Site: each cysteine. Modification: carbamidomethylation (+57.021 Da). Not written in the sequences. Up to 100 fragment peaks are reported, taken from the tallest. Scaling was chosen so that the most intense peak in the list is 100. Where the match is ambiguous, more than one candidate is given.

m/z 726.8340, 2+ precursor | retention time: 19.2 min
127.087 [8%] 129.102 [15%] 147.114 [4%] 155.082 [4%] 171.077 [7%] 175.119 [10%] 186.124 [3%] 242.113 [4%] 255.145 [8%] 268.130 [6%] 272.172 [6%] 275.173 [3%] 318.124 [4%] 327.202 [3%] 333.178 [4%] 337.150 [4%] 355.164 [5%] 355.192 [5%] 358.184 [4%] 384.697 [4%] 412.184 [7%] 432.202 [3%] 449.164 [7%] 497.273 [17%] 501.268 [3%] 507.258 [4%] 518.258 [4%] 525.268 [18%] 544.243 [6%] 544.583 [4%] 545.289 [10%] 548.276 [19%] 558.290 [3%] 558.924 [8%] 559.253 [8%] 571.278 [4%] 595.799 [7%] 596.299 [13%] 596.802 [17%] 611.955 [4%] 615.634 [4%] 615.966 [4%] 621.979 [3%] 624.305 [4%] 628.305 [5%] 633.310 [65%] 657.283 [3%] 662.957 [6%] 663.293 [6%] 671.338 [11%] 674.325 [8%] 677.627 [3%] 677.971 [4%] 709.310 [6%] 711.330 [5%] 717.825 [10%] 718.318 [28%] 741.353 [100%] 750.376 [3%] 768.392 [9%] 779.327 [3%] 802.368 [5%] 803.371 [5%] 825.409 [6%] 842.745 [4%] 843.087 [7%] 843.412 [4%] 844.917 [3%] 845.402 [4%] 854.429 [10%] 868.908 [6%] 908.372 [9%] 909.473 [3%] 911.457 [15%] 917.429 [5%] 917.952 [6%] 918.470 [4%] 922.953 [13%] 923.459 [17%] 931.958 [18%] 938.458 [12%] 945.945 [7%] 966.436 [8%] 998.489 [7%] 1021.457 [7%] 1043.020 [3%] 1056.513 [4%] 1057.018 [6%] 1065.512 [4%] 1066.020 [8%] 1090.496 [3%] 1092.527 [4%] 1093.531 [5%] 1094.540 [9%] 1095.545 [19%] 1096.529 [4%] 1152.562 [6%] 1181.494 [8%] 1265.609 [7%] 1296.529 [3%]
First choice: NSREYEELCPR, probability 99%
Formula: C59H93N19O22S
Theoretical neutral mass: 1451.6463 Da
Intensity explained: 15%
Bond coverage: 8 of 10
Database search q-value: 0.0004
Protein match: Fibrillin-1 (Fbn1, Q61554)
Peak assignments: y1+ (175.119), y2+ (272.172), y3+ (432.202), y4+ (545.289), y5+ (674.325), y6+ (803.371), y7+ (966.436), b3+ (358.184), b6+ (779.327), b7+ (908.372), b8+ (1021.457), b9+ (1181.494), y2-NH3+ (255.145), precursor-H2O++ (717.825), precursor-NH3++ (718.318)

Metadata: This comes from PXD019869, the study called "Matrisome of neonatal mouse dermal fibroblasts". Sampled organism(s): Mus musculus. The study compares the protein composition of extracellular matrices deposited in vitro by neonatal mouse dermal fibroblasts from wild-type, Spag17 heterozygous and Spag17 knockout mice. Cell-derived matrices were decellularized and analysed by label-free LC-MS/MS proteomics. The sample: material: extracellular matrix deposited by neonatal dermal fibroblasts; genotype: Spag17 heterozygous; extract: decellularized matrix, urea solubilized, deglycosylated, Lys-C/trypsin digest. The protein sample was treated with trypsin for digestion. The experiment used LTQ Orbitrap Velos as its mass spectrometer.